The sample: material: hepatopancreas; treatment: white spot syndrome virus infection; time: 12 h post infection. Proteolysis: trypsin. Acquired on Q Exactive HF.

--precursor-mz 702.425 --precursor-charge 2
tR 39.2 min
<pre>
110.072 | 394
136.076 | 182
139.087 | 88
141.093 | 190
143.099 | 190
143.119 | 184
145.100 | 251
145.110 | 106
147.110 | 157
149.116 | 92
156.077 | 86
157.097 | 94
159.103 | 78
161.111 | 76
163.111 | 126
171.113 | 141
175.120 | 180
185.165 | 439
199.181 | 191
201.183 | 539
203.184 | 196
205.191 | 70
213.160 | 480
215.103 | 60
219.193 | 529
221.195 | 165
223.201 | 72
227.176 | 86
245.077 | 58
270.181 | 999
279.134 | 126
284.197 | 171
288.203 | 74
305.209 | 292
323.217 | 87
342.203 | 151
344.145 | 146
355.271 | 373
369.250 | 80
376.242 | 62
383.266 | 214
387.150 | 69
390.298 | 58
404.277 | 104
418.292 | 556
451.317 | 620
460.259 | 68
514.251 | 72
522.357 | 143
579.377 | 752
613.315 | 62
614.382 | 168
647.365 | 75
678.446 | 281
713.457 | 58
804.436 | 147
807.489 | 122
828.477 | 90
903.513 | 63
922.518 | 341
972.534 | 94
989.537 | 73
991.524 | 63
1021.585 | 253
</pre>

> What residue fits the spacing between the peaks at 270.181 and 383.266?
The distance between the peaks is 113.085, which fits the residue mass of leucine or isoleucine (L/I), 113.084.

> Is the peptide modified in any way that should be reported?
Yes, report an iTRAQ 8-plex tag on K11.

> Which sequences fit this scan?
VLGIVDEVGAK[+304.2054]
Probability: 0.99
Other possibilities: none

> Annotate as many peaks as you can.
y1	451.317
y2	522.357
y3	579.377
y4	678.446
y5	807.489
y6	922.518
y7	1021.585
b2	213.160
b3	270.181
b4	383.266
a2	185.165
a4	355.271
int. LGI	284.197
int. VDE	344.145